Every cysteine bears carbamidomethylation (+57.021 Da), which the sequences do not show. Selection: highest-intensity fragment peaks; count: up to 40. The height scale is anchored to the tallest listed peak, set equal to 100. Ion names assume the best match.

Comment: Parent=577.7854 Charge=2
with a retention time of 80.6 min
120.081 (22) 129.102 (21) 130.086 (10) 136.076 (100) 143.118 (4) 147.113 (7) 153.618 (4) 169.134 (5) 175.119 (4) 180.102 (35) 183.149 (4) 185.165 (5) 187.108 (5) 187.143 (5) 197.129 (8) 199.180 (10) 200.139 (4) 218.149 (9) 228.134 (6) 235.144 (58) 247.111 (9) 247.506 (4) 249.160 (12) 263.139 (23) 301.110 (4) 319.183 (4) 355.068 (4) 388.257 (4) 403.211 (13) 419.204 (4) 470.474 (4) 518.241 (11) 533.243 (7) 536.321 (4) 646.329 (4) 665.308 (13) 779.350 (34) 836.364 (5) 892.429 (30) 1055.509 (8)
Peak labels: 247.111: y(2)+ +PM | 403.211: y(3)+ +R | 518.241: y(4)+ +D | 665.308: y(5)+ +F | 779.350: y(6)+ +N | 892.429: y(7)+ +I | 1055.509: y(8)+ +Y | 263.139: b(2)+ +VY | 235.144: a(2)+ | 200.139: int IN-CO | 228.134: int IN | 419.204: int FDR | 533.243: int NFDR | 120.081: imm(F) | 136.076: imm(Y)
Candidate sequences:
* VYINFDRPM 99%
Modifications: none; Elemental formula: C53H79N13O14S; Calculated monoisotopic mass: 1153.5590 Da; Precursor error: -2.4 ppm; Share of listed intensity explained: 65%; Precursor neutral mass: 1153.556 Da; Residues the ladder does not order: P8-M9

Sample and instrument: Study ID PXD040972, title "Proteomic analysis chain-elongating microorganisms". Conditions of this sample: organism: Clostridium kluyveri-dominated enrichment culture; material: cell pellet; medium: mineral medium. The enzyme used for digestion was trypsin. MS/MS on Q Exactive, fragmentation by HCD.